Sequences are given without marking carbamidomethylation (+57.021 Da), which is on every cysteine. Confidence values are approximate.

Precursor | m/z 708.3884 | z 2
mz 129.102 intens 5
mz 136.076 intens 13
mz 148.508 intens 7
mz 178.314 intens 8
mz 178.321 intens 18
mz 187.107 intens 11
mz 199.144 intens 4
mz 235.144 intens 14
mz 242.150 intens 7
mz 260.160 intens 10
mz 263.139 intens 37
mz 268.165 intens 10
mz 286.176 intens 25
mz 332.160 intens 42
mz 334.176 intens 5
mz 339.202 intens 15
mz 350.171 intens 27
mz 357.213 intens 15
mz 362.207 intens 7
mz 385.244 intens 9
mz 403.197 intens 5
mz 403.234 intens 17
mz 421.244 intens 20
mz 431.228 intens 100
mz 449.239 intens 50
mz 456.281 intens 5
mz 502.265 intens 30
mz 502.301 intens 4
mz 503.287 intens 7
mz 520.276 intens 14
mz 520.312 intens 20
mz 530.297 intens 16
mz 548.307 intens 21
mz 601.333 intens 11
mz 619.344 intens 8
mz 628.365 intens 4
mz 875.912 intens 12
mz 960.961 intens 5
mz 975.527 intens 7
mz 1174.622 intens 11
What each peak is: 187.107 = y2-NH3 | 1174.622 = y11 | 975.527 = y9 | 242.150 = b2 | 129.102 = y1-H2O
Likeliest peptide: LQAQAMVDKLNGK (low)
Precursor neutral mass: 1414.762 Da

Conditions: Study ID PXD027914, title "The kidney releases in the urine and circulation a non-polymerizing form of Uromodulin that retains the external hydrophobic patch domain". Experimental condition: organism: Homo sapiens; method: Orbitrap Fusion Lumos, trypsin digest, EThcD. The digesting enzyme was trypsin. The experiment used HCD for fragmentation.